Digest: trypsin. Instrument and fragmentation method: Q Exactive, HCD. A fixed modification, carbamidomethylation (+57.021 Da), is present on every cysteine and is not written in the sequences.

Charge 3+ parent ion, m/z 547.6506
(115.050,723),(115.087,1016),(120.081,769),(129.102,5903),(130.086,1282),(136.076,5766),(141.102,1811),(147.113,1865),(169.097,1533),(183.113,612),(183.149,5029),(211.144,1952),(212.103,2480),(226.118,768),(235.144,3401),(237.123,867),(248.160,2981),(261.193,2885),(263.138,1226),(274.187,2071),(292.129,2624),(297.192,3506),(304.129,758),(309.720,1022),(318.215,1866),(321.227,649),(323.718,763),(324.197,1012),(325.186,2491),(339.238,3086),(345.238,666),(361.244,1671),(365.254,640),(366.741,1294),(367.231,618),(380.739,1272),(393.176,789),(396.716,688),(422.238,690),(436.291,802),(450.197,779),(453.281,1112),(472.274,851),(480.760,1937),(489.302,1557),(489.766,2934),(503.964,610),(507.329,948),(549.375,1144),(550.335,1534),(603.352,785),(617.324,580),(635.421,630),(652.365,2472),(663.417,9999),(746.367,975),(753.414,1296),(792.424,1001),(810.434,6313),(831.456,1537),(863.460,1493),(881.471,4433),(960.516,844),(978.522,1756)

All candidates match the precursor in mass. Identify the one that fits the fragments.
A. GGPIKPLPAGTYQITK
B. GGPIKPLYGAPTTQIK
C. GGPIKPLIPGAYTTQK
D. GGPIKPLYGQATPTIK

Answer: A

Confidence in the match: confident, 99%
Identified fragments: {"y1": 147.113, "y2": 248.160, "y3": 361.244, "y4": 489.302, "y5": 652.365, "y6": 753.414, "y7": 810.434, "y8": 881.471, "y9": 978.522, "y9^2+": 489.766, "b2": 115.050, "b3": 212.103, "b4": 325.186, "b5": 453.281, "b6": 550.335, "b7": 663.417, "b8^2+": 380.739, "y1-H2O": 129.102, "y1-NH3": 130.086, "y4-NH3": 472.274, "y7-H2O": 792.424, "y7-H2O^2+": 396.716, "y8-H2O": 863.460, "y9-H2O": 960.516, "y9-H2O^2+": 480.760, "a4": 297.192, "a7": 635.421, "internal PA-CO": 141.102, "internal PA": 169.097, "internal PI-CO": 183.149, "internal PI": 211.144, "internal PAG": 226.118, "internal YQ": 292.129, "internal PIK": 339.238, "internal TYQ": 393.176, "internal PIKP": 436.291, "internal GTYQ": 450.197, "internal PIKPL": 549.375, "immonium Y": 136.076}